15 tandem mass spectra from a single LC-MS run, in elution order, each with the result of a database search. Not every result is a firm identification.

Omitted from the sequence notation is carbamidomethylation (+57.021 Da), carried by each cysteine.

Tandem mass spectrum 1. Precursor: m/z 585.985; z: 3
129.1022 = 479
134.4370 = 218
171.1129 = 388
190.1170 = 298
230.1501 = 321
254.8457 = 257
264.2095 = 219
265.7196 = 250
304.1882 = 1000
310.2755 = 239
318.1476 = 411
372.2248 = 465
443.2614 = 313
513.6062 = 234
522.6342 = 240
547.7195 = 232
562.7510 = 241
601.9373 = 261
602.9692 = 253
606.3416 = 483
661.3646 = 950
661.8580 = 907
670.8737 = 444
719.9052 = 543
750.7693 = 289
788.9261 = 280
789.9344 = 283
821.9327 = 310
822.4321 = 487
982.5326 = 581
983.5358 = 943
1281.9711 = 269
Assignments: y_1-H2O (129.10) | b_2 (171.11) | int. TK (230.15) | b_3 (318.15) | y_3 (372.22) | y_4 (443.26) | y_11 2+ (606.34) | y_12-H2O 2+ (661.36) | y_12-NH3 2+ (661.86) | y_13 2+ (719.91) | y_15-CH4SO 2+ (789.93) | y_15 2+ (821.93) | y_15 2+ M+1 (822.43) | y_9 (982.53)
Top candidate: LGM(ox)VQTKPNLSQAPQK (90%)
Formula: C75H130N22O24S
Monoisotopic mass: 1754.9349 Da
From protein: C4-dicarboxylase binding protein (dctP, P73589)
Measured neutral mass: 1754.933 Da

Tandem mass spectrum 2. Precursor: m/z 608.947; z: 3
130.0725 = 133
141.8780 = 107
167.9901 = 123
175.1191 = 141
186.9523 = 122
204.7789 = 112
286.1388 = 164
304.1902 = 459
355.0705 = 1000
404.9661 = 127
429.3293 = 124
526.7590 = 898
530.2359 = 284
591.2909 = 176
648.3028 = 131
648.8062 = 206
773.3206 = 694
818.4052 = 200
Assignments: y_1 (175.12) | y_8 2+ (526.76) | b_4 (530.24) | y_10 2+ (648.30) | y_10 2+ M+1 (648.81) | b_6 (773.32)
Top candidate: (pyro)-QRFDQDEQFRETSR (60%)
Measured neutral mass: 1823.819 Da

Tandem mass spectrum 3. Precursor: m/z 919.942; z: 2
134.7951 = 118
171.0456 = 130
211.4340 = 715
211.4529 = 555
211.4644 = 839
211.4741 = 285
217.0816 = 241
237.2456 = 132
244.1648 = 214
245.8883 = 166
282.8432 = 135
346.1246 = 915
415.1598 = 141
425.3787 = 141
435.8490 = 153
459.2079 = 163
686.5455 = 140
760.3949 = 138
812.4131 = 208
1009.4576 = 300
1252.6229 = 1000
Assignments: b_2 (217.08) | y_2 (244.16) | b_3 (346.12) | b_4 (459.21) | y_7 (812.41) | b_9-H2O (1009.46) | y_11 (1252.62)
Top candidate: SEELQPNQTPVQEDPK (90%)
Formula: C77H123N21O31
Monoisotopic mass: 1837.8694 Da
From protein: High light-inducible protein HliD (hliD, P72932)
Measured neutral mass: 1837.869 Da

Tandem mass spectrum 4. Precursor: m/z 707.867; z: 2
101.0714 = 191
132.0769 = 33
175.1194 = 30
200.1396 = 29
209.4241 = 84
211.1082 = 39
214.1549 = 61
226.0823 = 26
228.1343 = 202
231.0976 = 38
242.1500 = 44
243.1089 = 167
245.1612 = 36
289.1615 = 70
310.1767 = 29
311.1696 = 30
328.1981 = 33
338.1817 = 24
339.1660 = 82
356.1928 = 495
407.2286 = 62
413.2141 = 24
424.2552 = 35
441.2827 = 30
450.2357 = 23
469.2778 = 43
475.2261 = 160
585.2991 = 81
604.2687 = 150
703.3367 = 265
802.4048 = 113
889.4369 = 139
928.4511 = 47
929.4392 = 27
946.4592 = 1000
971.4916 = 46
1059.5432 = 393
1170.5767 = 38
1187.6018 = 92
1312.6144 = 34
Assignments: Q immonium (101.07) | y_1 (175.12) | a_2 (200.14) | b_2-NH3 (211.11) | int. QI-CO (214.15) | b_2 (228.13) | int. QI (242.15) | int. NQ (243.11) | y_2 (289.16) | a_3 (328.20) | b_3-H2O (338.18) | b_3-NH3 (339.17) | b_3 (356.19) | int. NQIG (413.21) | a_4 (441.28) | b_4 (469.28) | y_4 (475.23) | y_11-H2O 2+ (585.30) | y_5 (604.27) | y_6 (703.34) | y_7 (802.40) | y_8 (889.44) | y_9-H2O (928.45) | y_9-NH3 (929.44) | y_9 (946.46) | y_10 (1059.54) | y_11-NH3 (1170.58) | y_11 (1187.60)
Top candidate: INQIGSVVEGENR (99%)
Formula: C58H99N19O22
Monoisotopic mass: 1413.7212 Da
From protein: Slr6042 protein (slr6042, Q6YRW2)
Measured neutral mass: 1413.719 Da

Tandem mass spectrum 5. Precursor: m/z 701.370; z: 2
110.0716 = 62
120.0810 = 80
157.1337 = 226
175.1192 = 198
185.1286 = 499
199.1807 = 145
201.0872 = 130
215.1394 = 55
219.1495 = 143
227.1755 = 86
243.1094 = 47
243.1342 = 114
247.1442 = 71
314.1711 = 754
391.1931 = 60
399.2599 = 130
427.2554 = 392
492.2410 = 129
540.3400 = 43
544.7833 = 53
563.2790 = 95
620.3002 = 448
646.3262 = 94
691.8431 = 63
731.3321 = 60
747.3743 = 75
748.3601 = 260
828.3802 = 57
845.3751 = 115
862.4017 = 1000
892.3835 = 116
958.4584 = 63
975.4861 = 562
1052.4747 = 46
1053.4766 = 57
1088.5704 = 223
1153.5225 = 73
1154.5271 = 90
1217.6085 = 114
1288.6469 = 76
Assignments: a_2 (157.13) | y_1 (175.12) | b_2 (185.13) | int. LI-CO (199.18) | int. AE (201.09) | int. EL-CO (215.14) | int. LI (227.18) | int. NQ (243.11) | int. EL (243.13) | b_3 (314.17) | y_3 (391.19) | a_4 (399.26) | b_4 (427.26) | y_4 (492.24) | b_5 (540.34) | y_10 2+ (544.78) | y_5 (563.28) | y_6 (620.30) | y_7-NH3 (731.33) | y_7 (748.36) | y_8-NH3 (845.38) | y_8 (862.40) | y_9-NH3 (958.46) | y_9 (975.49) | y_10 (1088.57) | y_11 (1217.61) | y_12 (1288.65)
Top candidate: IAELINQGATTDR (99%)
Formula: C58H100N18O22
Monoisotopic mass: 1400.7260 Da
From protein: General secretion pathway protein E (gspE, Q55155)
Measured neutral mass: 1400.725 Da

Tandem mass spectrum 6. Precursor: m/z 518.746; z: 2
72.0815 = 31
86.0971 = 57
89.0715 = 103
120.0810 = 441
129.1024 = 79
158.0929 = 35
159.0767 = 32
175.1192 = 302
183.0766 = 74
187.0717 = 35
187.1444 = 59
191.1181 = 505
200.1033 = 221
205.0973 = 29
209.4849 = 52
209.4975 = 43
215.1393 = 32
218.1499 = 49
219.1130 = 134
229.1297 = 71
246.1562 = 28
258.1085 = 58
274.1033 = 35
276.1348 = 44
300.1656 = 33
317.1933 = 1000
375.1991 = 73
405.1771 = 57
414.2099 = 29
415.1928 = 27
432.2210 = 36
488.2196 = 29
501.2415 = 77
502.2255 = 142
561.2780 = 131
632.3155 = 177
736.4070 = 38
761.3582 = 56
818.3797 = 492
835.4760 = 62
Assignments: F immonium (120.08) | y_1-NH3 (158.09) | int. GE-CO (159.08) | y_1 (175.12) | int. GE (187.07) | a_2 (191.12) | int. FG (205.10) | b_2 (219.11) | int. GEA (258.11) | b_3 (276.13) | y_3 (375.20) | b_4 (405.18) | y_4 (561.28) | y_5 (632.32) | y_6 (761.36) | y_7 (818.38)
Top candidate: AFGEAWAER (98%)
Formula: C47H65N13O14
Monoisotopic mass: 1035.4774 Da
From protein: Phycocyanobilin:ferredoxin oxidoreductase (pcyA, Q55891)
Measured neutral mass: 1035.477 Da

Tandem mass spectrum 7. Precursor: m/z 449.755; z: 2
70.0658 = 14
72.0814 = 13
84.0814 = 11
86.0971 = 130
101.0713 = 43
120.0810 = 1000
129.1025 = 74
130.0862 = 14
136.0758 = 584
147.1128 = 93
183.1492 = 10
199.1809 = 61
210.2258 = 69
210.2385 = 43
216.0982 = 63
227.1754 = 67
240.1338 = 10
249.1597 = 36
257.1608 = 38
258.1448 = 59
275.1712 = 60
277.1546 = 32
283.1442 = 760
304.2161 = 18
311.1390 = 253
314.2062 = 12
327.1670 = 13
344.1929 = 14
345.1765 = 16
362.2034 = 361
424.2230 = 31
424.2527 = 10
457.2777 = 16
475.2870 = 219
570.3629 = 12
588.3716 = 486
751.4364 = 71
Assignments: K-NH3 immonium (84.08) | L/I immonium (86.10) | Q immonium (101.07) | F immonium (120.08) | y_1-H2O (129.10) | y_1-NH3 (130.09) | Y immonium (136.08) | y_1 (147.11) | int. LI-CO (199.18) | int. SQ (216.10) | int. LI (227.18) | int. YL-CO (249.16) | y_2-H2O (257.16) | y_2-NH3 (258.14) | y_2 (275.17) | int. YL (277.15) | a_2 (283.14) | b_2 (311.14) | int. LIS (314.21) | y_3-H2O (344.19) | y_3-NH3 (345.18) | y_3 (362.20) | b_3 (424.22) | y_4-H2O (457.28) | y_4 (475.29) | y_5-H2O (570.36) | y_5 (588.37) | y_6 (751.44)
Top candidate: FYLISQK (99%)
Formula: C44H67N9O11
Monoisotopic mass: 897.4960 Da
From protein: Slr1506 protein (slr1506, P73946)
Measured neutral mass: 897.495 Da

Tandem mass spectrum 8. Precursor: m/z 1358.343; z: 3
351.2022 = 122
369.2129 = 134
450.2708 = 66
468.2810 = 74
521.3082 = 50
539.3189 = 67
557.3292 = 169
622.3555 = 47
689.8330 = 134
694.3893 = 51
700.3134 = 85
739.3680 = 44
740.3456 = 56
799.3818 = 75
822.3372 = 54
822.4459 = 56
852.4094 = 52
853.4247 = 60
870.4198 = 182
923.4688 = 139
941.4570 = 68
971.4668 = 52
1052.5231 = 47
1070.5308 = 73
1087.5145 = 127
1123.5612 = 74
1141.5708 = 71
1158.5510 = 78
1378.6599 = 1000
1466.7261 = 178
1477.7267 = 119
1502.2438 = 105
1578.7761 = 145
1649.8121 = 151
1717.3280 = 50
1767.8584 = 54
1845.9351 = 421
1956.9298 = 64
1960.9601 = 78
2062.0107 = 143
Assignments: b_4-H2O (351.20) | b_4 (369.21) | b_5-H2O (450.27) | b_5 (468.28) | b_6-H2O (521.31) | b_6 (539.32) | y_5 (557.33) | b_7-H2O (622.36) | y_13 2+ (689.83) | y_6 (694.39) | y_14 2+ (739.37) | y_8 (822.45) | y_18 2+ (923.47) | b_10 (971.47) | b_11-H2O (1052.52) | b_11 (1070.53) | b_12-H2O (1123.56) | b_12 (1141.57) | y_13 (1378.66) | y_28 2+ (1466.73) | y_14 (1477.73) | y_29 2+ (1502.24) | y_15 (1578.78) | y_16 (1649.81) | y_33 2+ (1717.33) | y_34 2+ (1767.86) | y_18 (1845.94) | y_19 (1960.96) | y_20 (2062.01)
Top candidate: TVAPVATSEDVAPTVETETITDPVATVPSNEEGAHPLAEK (90%)
Formula: C175H282N44O67
Monoisotopic mass: 4072.0012 Da
From protein: DNA ligase (lig, P73196)
Measured neutral mass: 4072.007 Da

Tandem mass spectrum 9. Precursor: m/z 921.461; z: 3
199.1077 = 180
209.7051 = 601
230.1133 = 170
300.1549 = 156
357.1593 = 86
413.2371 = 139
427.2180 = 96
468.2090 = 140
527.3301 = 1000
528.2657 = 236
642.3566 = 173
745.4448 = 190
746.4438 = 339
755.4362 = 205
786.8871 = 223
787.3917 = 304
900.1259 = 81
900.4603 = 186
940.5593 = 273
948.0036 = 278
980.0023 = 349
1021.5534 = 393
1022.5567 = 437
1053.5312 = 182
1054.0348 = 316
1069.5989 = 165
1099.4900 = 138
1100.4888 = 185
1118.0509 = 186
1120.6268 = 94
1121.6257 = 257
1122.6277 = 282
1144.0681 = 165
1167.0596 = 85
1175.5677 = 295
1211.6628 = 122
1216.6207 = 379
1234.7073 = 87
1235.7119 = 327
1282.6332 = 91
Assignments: b_2 (199.11) | int. TQ (230.11) | b_3 (300.15) | b_4 (413.24) | int. PTLD (427.22) | y_5 (527.33) | b_5 (528.27) | y_6 (642.36) | y_7 (755.44) | precursor-CH4SO 3+ (900.13) | precursor-CH4SO 3+ M+1 (900.46) | y_9 (940.56) | y_19-CH4SO 2+ (948.00) | y_19 2+ (980.00) | y_20 2+ (1053.53) | y_20 2+ M+1 (1054.03) | y_10 (1069.60) | y_21 2+ (1118.05) | y_11-H2O (1122.63) | b_22 2+ (1167.06) | b_11 (1175.57) | y_12 (1211.66) | y_24 2+ (1282.63)
Top candidate: TPTLDEFGSNLTQM(ox)AAEGKLDPVVGR (99%)
Formula: C118H192N32O42S
Monoisotopic mass: 2761.3593 Da
From protein: ATP-dependent Clp protease regulatory subunit (clpC, Q55662)
Measured neutral mass: 2761.361 Da

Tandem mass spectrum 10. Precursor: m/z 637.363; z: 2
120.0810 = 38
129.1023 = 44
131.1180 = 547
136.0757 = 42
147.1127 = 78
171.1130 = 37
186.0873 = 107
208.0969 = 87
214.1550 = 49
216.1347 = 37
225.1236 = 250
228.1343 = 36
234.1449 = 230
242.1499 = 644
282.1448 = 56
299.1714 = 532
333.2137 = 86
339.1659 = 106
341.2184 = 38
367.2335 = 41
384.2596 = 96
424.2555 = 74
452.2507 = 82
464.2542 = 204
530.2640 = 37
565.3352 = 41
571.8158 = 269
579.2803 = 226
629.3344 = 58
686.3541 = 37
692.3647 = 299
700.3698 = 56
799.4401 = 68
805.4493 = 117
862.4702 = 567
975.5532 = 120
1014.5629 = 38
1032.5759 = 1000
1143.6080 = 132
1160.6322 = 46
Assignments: y_1-H2O (129.10) | y_1 (147.11) | int. GL (171.11) | int. QG (186.09) | a_2 (214.16) | y_2-H2O (216.13) | b_2-NH3 (225.12) | int. GLG (228.13) | y_2 (234.14) | b_2 (242.15) | b_3-NH3 (282.14) | b_3 (299.17) | y_3 (333.21) | int. GLGL (341.22) | b_5-NH3 (452.25) | y_4 (464.25) | b_6-NH3 (565.34) | y_11-H2O 2+ (571.82) | y_5 (579.28) | y_6 (692.36) | y_7 (805.45) | y_8 (862.47) | y_9 (975.55) | y_10-H2O (1014.56) | y_10 (1032.58) | y_11-NH3 (1143.61) | y_11 (1160.63)
Top candidate: IQGLGLLDMVSK (99%)
Formula: C56H100N14O17S
Monoisotopic mass: 1272.7112 Da
From protein: Lipid II isoglutaminyl synthase (glutamine-hydrolyzing) subunit GatD (gatD, P73734)
Measured neutral mass: 1272.711 Da

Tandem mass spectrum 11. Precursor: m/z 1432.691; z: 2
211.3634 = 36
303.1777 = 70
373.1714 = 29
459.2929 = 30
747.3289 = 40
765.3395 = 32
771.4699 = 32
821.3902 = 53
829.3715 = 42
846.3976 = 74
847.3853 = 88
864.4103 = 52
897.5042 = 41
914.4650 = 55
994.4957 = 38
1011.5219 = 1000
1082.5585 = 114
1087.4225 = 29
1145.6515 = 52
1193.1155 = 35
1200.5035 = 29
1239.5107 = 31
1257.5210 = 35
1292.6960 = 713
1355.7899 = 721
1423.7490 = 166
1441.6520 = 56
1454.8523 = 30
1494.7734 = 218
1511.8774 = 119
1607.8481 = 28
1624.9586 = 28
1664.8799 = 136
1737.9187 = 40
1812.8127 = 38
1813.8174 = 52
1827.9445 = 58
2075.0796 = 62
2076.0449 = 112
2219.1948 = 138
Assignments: int. SADV (373.17) | y_8 (914.47) | y_9-NH3 (994.50) | y_9 (1011.52) | y_10 (1082.56) | b_11 (1200.50) | b_12-H2O (1239.51) | b_12 (1257.52) | y_12 (1292.70) | y_13 (1423.75) | b_14 (1441.65) | y_14 (1494.77) | y_15 (1607.85) | y_16 (1664.88) | y_17 (1827.94)
Top candidate: ISADVGSEDYYGIAMPLAPPGEINQTR (90%)
Formula: C125H194N32O43S
Monoisotopic mass: 2863.3698 Da
From protein: Glutamine-binding periplasmic protein/glutamine transport system permease protein (glnH/glnP, P73544)
Measured neutral mass: 2863.367 Da

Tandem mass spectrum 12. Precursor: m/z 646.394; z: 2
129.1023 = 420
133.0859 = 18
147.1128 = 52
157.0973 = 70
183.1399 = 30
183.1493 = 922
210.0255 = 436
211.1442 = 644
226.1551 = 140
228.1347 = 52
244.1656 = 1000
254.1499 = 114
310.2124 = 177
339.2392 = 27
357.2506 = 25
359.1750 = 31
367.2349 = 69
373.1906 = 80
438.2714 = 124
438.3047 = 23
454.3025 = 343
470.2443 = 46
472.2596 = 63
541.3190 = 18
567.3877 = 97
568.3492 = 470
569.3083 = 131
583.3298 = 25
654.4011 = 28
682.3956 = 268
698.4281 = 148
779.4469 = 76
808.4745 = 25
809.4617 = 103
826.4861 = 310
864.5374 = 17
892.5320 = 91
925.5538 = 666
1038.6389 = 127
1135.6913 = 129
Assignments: a_2 (129.10) | y_1 (147.11) | b_2 (157.10) | int. PI-CO (183.15) | int. PI (211.14) | a_3 (226.16) | int. VQ (228.13) | y_2 (244.17) | b_3 (254.15) | int. VPI (310.21) | y_3-H2O (339.24) | y_3 (357.25) | int. VQM (359.18) | b_4 (367.23) | int. QML (373.19) | int. PIVQ (438.27) | y_4 (454.30) | int. QMLP (470.24) | int. IVQM (472.26) | y_5 (567.39) | y_10 2+ (568.35) | int. PIVQM (569.31) | int. PIVQML (682.40) | y_6 (698.43) | y_7-NH3 (809.46) | y_7 (826.49) | y_8 (925.55) | y_9 (1038.64) | y_10 (1135.69)
Top candidate: GVPIVQMLPIPK (99%)
Formula: C61H106N14O14S
Monoisotopic mass: 1290.7734 Da
From protein: DNA gyrase subunit A (gyrA, Q55738)
Measured neutral mass: 1290.773 Da

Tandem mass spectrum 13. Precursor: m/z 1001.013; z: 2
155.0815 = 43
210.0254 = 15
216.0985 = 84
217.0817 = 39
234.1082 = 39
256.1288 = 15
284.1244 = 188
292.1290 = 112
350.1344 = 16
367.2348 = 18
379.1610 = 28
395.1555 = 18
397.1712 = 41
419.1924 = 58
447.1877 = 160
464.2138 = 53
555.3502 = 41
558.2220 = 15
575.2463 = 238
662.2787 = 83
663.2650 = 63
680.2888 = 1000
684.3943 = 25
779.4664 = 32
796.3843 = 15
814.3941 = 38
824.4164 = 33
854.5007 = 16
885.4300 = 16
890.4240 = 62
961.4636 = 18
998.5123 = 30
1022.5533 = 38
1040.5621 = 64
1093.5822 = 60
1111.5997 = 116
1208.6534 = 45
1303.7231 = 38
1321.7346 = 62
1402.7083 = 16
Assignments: int. PG (155.08) | y_2-H2O (216.10) | y_2-NH3 (217.08) | y_2 (234.11) | int. PGE (284.12) | int. YQ (292.13) | int. GEY (350.13) | b_4-H2O (367.23) | y_3-H2O (379.16) | y_3 (397.17) | int. PGEY (447.19) | b_6 (555.35) | int. PGEYQ (575.25) | y_6-H2O (662.28) | y_6-NH3 (663.27) | y_6 (680.29) | b_8-H2O (779.47) | b_9 (854.50) | y_8 (890.42) | y_9 (961.46) | b_11-H2O (1022.55) | b_11 (1040.56) | b_12-H2O (1093.58) | b_12 (1111.60) | b_13 (1208.65) | b_14-H2O (1303.72) | b_14 (1321.73)
Top candidate: LLASLGLEGGEAPIPGEYQS (90%)
Formula: C89H141N21O31
Monoisotopic mass: 2000.0102 Da
From protein: Biotin synthase (bioB, P73538)
Measured neutral mass: 2000.011 Da

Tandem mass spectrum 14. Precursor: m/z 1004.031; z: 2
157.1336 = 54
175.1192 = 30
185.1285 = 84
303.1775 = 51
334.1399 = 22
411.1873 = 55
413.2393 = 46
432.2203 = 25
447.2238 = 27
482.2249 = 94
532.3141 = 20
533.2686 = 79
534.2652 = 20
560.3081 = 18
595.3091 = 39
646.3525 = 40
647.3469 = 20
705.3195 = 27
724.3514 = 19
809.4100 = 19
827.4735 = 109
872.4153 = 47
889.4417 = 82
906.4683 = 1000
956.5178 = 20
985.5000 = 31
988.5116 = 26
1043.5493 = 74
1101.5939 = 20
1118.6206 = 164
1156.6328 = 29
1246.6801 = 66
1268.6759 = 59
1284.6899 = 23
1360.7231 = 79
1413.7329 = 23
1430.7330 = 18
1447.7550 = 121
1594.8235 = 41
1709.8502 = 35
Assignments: a_2 (157.13) | y_1 (175.12) | b_2 (185.13) | y_2 (303.18) | b_4 (413.24) | y_3 (432.22) | a_5 (532.31) | y_4 (533.27) | b_5 (560.31) | y_5 (646.35) | y_6 (809.41) | b_8-NH3 (872.42) | b_8 (889.44) | y_7 (906.47) | b_9-NH3 (985.50) | y_8-NH3 (988.51) | b_10 (1101.59) | y_9 (1118.62) | y_10 (1246.68) | y_11 (1360.72) | y_12-NH3 (1430.73) | y_12 (1447.76) | y_13 (1594.82) | y_14 (1709.85)
Top candidate: ALLDFSNQLVPYLTEQR (99%)
Formula: C91H143N23O28
Monoisotopic mass: 2006.0473 Da
From protein: Uncharacterized protein (sll7090, Q6ZEA8)
Measured neutral mass: 2006.047 Da

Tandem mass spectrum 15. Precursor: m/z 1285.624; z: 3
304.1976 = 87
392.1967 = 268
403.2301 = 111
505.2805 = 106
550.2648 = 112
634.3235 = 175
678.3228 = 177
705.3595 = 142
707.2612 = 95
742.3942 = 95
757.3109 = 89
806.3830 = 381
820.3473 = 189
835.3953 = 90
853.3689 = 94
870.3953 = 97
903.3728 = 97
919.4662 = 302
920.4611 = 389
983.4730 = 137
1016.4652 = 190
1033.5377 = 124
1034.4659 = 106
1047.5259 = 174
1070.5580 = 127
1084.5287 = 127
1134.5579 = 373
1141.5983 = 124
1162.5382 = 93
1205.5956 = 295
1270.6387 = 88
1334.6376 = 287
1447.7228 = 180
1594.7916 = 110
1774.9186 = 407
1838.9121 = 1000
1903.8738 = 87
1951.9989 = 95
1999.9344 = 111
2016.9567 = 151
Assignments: int. PFF (392.20) | y_3 (403.23) | int. IPFF (505.28) | y_4 (550.26) | int. PFFLE (634.32) | y_5 (678.32) | int. PFFLEA (705.36) | b_7 (707.26) | y_6 (806.38) | b_8 (820.35) | y_7 (919.47) | b_10-H2O (1016.47) | y_8 (1047.53) | y_9-CH4SO (1070.56) | y_9 (1134.56) | y_10-CH4SO (1141.60) | b_11 (1162.54) | y_10 (1205.60) | y_11-CH4SO (1270.64) | y_11 (1334.64) | y_12 (1447.72) | y_13 (1594.79) | y_15-CH4SO (1774.92) | y_15 (1838.91) | b_17 (1903.87) | y_16 (1952.00) | b_18-NH3 (1999.93) | b_18 (2016.96)
Top candidate: GGEDQGYLTIQQENEQIIPFFLEASQIQQM(ox)VER (99%)
Formula: C168H260N44O58S
Monoisotopic mass: 3853.8469 Da
From protein: Slr0924 protein (slr0924, Q55386)
Measured neutral mass: 3853.850 Da

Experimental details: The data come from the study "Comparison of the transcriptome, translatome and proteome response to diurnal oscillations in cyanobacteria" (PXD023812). Species sampled: Synechocystis sp. PCC 6803 substr. GT-I. Sample conditions: strain: PCC 6803 substrain GT-I; material: cells; medium: BG-11; setting: turbidostat photobioreactor, artificial day-night light regime, 7% CO2. Protease for the digest: trypsin. The measurements used Q Exactive HF as the mass spectrometer and HCD for fragmentation.